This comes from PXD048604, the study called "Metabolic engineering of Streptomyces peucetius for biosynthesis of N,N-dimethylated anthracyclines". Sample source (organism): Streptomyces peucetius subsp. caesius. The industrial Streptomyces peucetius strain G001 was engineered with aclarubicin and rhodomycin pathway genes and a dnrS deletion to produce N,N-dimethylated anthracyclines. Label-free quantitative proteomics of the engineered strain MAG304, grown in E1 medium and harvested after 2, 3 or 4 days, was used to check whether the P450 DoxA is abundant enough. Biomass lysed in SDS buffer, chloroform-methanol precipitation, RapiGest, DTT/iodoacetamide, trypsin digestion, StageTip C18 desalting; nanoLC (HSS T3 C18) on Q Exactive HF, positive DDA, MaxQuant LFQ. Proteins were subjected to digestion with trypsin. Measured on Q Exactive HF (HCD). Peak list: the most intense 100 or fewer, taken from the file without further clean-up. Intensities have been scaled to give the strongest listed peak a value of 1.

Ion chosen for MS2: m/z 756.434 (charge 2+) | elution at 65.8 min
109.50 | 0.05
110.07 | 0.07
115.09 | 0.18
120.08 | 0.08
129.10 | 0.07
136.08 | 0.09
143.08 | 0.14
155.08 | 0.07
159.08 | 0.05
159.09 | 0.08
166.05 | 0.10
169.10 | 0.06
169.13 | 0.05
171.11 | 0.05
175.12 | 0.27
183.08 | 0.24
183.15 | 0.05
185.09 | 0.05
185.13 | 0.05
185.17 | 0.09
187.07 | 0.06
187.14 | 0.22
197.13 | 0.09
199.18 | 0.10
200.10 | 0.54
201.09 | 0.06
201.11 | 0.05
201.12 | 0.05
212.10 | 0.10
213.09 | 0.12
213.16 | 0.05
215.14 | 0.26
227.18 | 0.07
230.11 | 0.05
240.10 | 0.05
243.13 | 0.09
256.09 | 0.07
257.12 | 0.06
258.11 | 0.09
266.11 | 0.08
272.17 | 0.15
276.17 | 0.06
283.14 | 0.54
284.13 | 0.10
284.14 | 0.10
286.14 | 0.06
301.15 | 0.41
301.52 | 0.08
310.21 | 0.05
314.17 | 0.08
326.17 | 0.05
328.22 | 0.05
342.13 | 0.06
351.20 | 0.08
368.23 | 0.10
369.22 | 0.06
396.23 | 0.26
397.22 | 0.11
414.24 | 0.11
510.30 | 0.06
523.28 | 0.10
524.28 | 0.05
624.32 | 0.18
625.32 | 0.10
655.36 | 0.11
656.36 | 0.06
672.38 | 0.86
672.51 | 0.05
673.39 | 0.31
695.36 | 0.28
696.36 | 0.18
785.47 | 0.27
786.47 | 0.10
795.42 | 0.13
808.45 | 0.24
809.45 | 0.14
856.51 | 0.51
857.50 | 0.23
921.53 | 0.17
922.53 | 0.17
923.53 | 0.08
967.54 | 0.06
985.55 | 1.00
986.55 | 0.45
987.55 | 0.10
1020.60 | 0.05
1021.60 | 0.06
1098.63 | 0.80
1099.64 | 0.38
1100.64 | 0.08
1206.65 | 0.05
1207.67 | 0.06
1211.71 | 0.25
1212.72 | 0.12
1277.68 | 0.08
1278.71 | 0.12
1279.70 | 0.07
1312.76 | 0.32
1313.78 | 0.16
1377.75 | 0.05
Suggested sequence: AQTLIEALPWLTR
Assignment confidence: almost certain, 99%
Theoretical neutral mass: 1510.8508 Da
Share of listed intensity explained: 66%
Bond coverage: 9 of 12
Order taken from the database: A1-Q2, P9-L11
What each peak is: 159.09: imm. W; 175.12: y1+; 183.08: b2-NH3+; 185.13: internal-AL; 187.14: internal-TL-CO; 197.13: internal-TL-H2O; 199.18: internal-LI-CO; 200.10: b2+; 201.09: internal-EA; 201.11: b2+ 13C; 212.10: internal-QT-H2O; 215.14: internal-TL; 227.18: internal-LI; 230.11: internal-QT; 243.13: internal-IE; 276.17: y2+; 283.14: b3-H2O+; 284.13: b3-NH3+; 284.14: internal-PW; 301.15: b3+; 310.21: internal-TLI-H2O; 314.17: internal-IEA; 328.22: internal-TLI; 396.23: b4-H2O+; 414.24: b4+; 510.30: b5-NH3+; 655.36: y5-NH3+; 656.36: y5-NH3+ 13C; 672.38: y5+; 673.39: y5+ 13C; 785.47: y6+; 786.47: y6+ 13C; 856.51: y7+; 857.50: y7+ 13C; 967.54: y8-H2O+; 985.55: y8+; 986.55: y8+ 13C; 987.55: y8+ 13C2; 1098.63: y9+; 1099.64: y9+ 13C; 1100.64: y9+ 13C2; 1211.71: y10+; 1212.72: y10+ 13C; 1312.76: y11+
Likely interfering peptide: AADGTEETIVADAVLIATGGHPR/3 at m/z 755.39, with 143.08: b2+; 258.11: b3+; 272.17: y2+; 523.28: y5+; 624.32: y6+; 695.36: y7+; 808.45: y8+; 921.53: y9+; 1020.60: y10+; 1206.65: y12+